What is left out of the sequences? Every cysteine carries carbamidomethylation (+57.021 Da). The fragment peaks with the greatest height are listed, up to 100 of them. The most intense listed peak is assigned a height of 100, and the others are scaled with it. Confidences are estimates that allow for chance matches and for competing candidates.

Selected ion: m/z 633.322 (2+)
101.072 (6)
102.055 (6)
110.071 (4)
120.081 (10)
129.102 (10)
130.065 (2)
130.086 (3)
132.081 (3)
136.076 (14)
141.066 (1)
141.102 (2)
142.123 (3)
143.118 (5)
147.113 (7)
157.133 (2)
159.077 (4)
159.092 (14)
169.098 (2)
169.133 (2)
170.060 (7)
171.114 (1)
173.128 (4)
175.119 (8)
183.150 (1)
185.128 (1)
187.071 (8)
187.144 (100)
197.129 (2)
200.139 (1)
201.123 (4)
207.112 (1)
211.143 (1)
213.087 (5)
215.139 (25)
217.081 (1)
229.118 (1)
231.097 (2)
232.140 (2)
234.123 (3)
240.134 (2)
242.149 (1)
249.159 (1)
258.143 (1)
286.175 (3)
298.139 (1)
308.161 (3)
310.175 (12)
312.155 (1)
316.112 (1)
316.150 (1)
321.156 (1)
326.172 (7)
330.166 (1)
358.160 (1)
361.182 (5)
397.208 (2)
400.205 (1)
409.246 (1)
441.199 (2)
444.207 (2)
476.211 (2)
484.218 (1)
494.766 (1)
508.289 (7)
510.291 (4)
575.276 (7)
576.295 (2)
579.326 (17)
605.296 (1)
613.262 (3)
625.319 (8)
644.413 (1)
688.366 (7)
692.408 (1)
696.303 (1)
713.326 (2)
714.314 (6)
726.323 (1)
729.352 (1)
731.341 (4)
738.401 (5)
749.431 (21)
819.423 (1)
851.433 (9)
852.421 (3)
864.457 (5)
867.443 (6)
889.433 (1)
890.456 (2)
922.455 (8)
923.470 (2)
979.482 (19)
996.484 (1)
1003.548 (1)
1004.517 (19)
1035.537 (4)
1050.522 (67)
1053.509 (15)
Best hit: ETLAYLVDEGR (fairly high, 90%)
Mods: none | Theoretical neutral mass: 1264.6299 Da | Explained intensity: 14% | Organism: Sordaria macrospora | Precursor neutral mass: 1264.629 Da
Fragment assignments: {"136.076": "imm Y", "851.433": "y(7)", "175.119": "y(1)", "922.455": "y(8)", "575.276": "y(5)", "326.172": "b(3)-H2O", "688.366": "y(6)", "102.055": "a(1)", "213.087": "b(2)-H2O", "361.182": "y(3)", "1035.537": "y(9)", "397.208": "b(4)-H2O", "231.097": "b(2)", "476.211": "y(4)", "232.140": "y(2)"}

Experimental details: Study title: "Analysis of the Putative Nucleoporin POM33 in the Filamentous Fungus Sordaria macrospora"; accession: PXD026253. Sampled organism(s): Sordaria macrospora. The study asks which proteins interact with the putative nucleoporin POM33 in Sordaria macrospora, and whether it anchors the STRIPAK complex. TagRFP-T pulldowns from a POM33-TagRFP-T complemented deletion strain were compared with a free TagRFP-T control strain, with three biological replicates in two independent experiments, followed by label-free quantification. Sample conditions: material: mycelium; medium: biomalt maize medium (BMM), liquid; time: 3 days growth; extract: anti-TagRFP-T pulldown, in-gel tryptic digest. Cleavage enzyme: trypsin. The spectra were recorded on Q Exactive HF. The software merged each recognised isotope cluster into one peak at charge 1.